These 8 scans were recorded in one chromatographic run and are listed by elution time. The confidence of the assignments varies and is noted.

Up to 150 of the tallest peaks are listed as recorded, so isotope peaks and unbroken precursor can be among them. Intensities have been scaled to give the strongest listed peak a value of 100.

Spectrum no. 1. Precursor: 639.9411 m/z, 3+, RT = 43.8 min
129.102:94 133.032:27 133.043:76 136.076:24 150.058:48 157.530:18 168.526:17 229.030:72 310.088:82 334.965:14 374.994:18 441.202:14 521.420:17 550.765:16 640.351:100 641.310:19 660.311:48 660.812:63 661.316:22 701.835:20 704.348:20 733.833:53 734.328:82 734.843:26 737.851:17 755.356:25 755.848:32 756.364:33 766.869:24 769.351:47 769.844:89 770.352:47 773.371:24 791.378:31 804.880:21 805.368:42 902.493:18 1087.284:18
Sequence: KLAEQAERYDDM[+15.9949]AAC[+57.0215]M
Reliability: strong
Alternatives: none in contention
Bonds covered: 5 of 15
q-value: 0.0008
Peak labels:
y1+: 150.058
y2+: 310.088
b11++: 660.311
b12++: 733.833
b13++: 769.351
immonium C(cam): 133.043
immonium Y: 136.076
b11++ iso1: 660.812
b11++ iso2: 661.316
b12++ iso1: 734.328

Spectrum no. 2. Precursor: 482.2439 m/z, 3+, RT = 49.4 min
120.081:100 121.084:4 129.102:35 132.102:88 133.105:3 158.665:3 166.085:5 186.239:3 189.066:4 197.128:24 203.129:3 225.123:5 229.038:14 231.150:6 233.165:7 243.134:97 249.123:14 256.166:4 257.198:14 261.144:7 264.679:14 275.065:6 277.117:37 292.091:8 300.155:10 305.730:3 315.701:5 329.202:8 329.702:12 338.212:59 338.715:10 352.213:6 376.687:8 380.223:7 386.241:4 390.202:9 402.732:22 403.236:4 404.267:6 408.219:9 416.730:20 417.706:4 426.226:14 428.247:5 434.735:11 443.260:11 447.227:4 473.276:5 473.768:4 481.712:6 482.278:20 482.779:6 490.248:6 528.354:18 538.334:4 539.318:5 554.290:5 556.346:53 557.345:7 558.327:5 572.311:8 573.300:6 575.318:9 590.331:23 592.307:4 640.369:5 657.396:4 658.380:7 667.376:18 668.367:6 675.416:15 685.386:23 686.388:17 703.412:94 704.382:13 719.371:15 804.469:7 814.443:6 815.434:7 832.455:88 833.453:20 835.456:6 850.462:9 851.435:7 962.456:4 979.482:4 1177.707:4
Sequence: KGDSHLNVQVSNF
Reliability: very weak
Alternatives: none in contention
Peak labels:
y1+: 166.085
b7++: 376.687
b8+: 851.435
b8++: 426.226
b9+: 979.482
b9++: 490.248
b8-NH3++: 417.706
b9-NH3+: 962.456
immonium F: 120.081
immonium F iso1: 121.084

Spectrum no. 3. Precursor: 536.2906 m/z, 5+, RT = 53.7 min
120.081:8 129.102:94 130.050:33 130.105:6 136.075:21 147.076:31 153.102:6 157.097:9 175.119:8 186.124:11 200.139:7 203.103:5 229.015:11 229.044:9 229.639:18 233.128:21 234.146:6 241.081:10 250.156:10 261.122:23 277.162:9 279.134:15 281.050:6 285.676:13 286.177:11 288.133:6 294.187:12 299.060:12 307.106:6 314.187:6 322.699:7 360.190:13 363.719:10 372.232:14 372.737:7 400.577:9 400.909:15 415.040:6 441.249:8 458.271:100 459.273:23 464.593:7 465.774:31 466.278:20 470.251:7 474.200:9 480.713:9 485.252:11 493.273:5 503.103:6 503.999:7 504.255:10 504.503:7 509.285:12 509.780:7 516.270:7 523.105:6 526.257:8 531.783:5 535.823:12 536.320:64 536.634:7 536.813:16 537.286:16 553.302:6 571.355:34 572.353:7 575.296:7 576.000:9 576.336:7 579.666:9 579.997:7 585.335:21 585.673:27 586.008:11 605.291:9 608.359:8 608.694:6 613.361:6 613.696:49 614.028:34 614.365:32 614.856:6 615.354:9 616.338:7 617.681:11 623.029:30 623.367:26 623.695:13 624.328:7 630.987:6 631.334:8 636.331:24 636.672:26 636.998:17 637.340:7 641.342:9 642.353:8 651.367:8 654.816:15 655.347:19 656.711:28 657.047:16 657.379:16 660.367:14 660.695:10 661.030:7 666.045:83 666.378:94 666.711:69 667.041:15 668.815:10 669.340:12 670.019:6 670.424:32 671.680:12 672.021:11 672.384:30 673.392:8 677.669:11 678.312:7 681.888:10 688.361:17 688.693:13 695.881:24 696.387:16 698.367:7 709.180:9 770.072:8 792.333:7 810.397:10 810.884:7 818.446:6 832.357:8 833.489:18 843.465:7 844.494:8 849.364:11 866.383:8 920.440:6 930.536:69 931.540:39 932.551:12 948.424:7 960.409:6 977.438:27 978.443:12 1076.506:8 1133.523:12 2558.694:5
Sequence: KKMNLGVGAYRDDNGKPYVLPSVR
Reliability: strong
Alternatives: none in contention
Bonds covered: 12 of 23
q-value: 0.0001
Peak labels:
y1+: 175.119
y4+: 458.271
y4++: 229.639
y5+: 571.355
y6+: 670.424
y7+: 833.489
y8+: 930.536
y8++: 465.774
y17+++: 636.331
y19+++: 688.361
b2++: 129.102
b5+: 615.354
b6+: 672.384
b10++: 531.783
b15++: 810.397
y4-NH3+: 441.249
b4-NH3+: 485.252
internal PYV: 360.190
immonium Y: 136.075
y4+ iso1: 459.273
y8++ iso1: 466.278
y5+ iso1: 572.353
y17+++ iso1: 636.672
b6+ iso1: 673.392
y19+++ iso1: 688.693
y8+ iso1: 931.540
y8+ iso2: 932.551

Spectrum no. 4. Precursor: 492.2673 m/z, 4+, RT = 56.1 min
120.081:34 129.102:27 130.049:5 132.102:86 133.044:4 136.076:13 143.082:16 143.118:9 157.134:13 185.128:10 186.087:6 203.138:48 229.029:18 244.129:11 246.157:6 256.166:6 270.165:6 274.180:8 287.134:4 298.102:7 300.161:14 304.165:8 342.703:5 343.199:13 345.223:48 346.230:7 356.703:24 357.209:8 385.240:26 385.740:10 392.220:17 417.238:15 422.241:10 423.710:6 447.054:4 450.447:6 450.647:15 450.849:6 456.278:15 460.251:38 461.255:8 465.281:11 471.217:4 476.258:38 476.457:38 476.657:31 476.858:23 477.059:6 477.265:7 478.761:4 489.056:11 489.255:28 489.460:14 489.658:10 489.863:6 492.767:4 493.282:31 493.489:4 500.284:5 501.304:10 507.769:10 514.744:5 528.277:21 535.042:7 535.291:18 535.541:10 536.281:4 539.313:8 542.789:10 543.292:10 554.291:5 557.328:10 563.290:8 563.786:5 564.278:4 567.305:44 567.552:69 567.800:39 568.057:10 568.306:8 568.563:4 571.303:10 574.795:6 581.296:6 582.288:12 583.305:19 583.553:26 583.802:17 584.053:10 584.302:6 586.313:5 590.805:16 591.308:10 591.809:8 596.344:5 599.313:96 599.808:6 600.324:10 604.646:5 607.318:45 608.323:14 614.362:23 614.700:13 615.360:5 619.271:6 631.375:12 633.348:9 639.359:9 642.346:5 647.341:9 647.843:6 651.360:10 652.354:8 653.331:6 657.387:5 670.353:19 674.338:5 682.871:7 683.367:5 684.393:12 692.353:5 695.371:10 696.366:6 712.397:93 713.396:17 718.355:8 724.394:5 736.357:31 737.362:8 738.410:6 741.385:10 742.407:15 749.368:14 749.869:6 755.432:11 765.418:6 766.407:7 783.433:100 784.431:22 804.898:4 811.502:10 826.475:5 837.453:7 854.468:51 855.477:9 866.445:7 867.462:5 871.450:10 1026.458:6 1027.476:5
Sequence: no peptide assigned
Part of the spectrum fits: KDVLTGQEFDVRA [z=3] - b2+ 244.129, y2+ 246.157, b3+ 343.199, y3+ 345.223, b4+ 456.278, y4+ 460.251, b5+ 557.328, y5+ 607.318, b7+ 742.407, b8+ 871.450

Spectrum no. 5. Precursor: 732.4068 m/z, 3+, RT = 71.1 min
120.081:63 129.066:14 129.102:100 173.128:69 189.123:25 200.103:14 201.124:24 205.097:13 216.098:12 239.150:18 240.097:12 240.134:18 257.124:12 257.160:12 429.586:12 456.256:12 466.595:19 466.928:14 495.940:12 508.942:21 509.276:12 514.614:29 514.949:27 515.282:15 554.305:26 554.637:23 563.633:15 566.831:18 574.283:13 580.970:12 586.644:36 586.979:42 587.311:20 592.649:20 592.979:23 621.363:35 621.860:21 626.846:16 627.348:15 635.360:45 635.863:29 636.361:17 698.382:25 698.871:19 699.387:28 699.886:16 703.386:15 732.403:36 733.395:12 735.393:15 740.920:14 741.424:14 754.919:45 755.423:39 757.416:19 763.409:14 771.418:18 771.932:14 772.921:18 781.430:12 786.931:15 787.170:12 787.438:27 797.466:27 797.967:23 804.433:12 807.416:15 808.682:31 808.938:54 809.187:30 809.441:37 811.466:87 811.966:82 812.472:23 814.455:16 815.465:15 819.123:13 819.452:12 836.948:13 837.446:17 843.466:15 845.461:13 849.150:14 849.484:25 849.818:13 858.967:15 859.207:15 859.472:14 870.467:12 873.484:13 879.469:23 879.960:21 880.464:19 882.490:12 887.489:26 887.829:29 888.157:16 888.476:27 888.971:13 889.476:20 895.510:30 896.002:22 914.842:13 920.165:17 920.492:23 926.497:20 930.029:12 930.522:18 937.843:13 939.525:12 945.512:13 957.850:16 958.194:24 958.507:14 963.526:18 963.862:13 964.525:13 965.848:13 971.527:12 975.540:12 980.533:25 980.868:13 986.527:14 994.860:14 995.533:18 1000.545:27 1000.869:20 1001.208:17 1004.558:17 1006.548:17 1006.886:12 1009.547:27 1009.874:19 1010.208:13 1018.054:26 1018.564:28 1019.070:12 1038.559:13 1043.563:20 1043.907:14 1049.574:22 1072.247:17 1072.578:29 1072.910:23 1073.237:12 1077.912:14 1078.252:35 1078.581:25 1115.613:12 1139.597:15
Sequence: KLWRDGRGALQNIIPASTGAA
Reliability: strong
Alternatives: none in contention
Bonds covered: 6 of 20
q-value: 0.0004
Peak labels:
y7+: 574.283
b5+: 699.387
b12++: 698.382
b13++: 754.919
b14++: 811.466
b16++: 895.510
b19++: 1018.054
y3-H2O+: 200.103
b17-H2O++: 930.029
b17-NH3++: 930.522
b18-H2O++: 980.533
b19-NH3++: 1009.547
prec+++: 732.403
b13++ iso1: 755.423
b14++ iso1: 811.966
b14++ iso2: 812.472
b19++ iso1: 1018.564
b19++ iso2: 1019.070

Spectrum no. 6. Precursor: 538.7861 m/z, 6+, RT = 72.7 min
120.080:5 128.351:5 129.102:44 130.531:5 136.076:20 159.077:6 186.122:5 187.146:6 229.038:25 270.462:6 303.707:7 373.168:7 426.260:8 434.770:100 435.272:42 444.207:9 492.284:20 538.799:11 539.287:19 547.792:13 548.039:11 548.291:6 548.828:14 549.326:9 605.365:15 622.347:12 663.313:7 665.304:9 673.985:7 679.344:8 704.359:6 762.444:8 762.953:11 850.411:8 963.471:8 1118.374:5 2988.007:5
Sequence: KEDAANNYARGHYTIGKEIIDPVLDRIR
Reliability: strong
Alternatives: none in contention
Bonds covered: 7 of 27
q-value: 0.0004
Peak labels:
y7++: 434.770
y8++: 492.284
y9++: 548.828
y10++: 605.365
y13++: 762.444
b3+: 373.168
b4+: 444.207
y7-NH3++: 426.260
internal GK: 186.122
immonium Y: 136.076
y7++ iso1: 435.272
y9++ iso1: 549.326

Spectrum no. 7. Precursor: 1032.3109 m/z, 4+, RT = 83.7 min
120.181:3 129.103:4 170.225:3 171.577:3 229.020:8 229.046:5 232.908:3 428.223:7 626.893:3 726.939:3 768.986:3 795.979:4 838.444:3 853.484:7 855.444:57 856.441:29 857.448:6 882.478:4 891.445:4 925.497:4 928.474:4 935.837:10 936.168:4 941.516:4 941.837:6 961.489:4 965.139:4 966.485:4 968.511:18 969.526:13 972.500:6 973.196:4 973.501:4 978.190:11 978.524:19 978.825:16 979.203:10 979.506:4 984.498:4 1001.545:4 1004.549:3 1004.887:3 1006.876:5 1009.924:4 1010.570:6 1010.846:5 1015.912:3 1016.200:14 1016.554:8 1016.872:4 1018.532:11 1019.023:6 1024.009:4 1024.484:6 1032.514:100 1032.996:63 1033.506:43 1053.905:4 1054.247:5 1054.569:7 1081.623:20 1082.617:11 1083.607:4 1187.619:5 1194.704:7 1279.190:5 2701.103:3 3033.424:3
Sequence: KAGQVIRIIC[+57.0215]ILSHPIKNTNDANSC[+57.0215]QIIIPQNQVNR
Reliability: weak
Alternatives: none in contention
Peak labels:
y7+: 855.444
y7++: 428.223
y8+: 968.511
y9+: 1081.623
y10+: 1194.704
b11++: 626.893
b13++: 726.939
b23++: 1279.190
b26+++: 978.190
y7+ iso1: 856.441
y7+ iso2: 857.448
b26+++ iso1: 978.524

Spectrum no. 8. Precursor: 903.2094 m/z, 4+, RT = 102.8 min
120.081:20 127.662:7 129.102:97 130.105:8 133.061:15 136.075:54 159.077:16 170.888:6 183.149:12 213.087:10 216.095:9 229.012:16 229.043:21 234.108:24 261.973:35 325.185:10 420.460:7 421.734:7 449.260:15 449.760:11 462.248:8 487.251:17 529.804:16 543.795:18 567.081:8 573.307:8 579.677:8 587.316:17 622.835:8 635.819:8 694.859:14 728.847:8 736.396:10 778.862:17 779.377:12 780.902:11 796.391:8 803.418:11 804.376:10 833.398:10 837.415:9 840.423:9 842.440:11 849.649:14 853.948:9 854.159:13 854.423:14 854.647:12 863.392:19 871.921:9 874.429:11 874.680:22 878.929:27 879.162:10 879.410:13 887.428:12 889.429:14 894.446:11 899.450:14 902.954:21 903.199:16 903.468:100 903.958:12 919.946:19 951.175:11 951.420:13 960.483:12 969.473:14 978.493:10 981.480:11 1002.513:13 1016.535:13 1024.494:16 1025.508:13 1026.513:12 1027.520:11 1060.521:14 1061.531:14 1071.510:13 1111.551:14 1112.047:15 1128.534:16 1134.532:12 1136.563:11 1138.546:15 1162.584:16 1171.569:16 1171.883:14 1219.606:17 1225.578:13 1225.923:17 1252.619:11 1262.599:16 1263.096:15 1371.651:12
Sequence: KVQRAVC[+57.0215]MLSNTTAIAEAWARLDHKFDLMYA
Reliability: strong
Alternatives: none in contention
Bonds covered: 11 of 30
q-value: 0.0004
Peak labels:
y7+: 887.428
y8+: 1024.494
y10+: 1252.619
y13++: 833.398
y19++: 1111.551
y22++: 1262.599
b7++: 421.734
b8++: 487.251
b9++: 543.795
b10++: 587.316
b12++: 694.859
b14++: 780.902
b25+++: 951.175
b11-NH3++: 635.819
prec++++: 903.199
immonium F: 120.081
immonium Y: 136.075
y19++ iso1: 1112.047
y22++ iso1: 1263.096

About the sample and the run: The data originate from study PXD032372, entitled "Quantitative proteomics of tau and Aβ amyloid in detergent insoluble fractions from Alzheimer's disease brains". The analysed material came from Homo sapiens. Sample details: material: frontal cortex; clinical group: Alzheimer's disease. Enzyme used for proteolysis: Lys-N. Mass spectrometer Orbitrap Eclipse, fragmentation HCD.